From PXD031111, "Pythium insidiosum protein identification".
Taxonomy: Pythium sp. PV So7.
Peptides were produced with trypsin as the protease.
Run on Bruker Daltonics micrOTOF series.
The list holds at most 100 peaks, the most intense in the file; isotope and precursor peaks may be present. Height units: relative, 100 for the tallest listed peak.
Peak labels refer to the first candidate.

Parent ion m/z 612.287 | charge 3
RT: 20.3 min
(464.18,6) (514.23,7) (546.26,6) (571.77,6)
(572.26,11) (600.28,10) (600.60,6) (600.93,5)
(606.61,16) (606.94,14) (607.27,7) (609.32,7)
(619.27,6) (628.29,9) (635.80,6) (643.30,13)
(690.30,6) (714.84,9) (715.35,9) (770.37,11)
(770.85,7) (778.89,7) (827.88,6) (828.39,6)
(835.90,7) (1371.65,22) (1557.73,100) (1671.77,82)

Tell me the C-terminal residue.
K, that is, lysine.

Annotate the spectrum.
y4 (572.26) | y5 (643.30) | y9++ (571.77) | y10++ (635.80) | y11 (1371.65) | b3 (464.18) | y8-H2O++ (514.23) | prec-NH3+++ (606.61) | prec-NH3+++ iso1 (606.94) | prec-NH3+++ iso2 (607.27)

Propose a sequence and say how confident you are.
1) [+57.0215]-YNETKPC[+57.0215]ELADYFK - 85%

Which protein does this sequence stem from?
Elicitin (ELI025, A0A0E4BYN6, Pythium insidiosum), residues 21 to 34.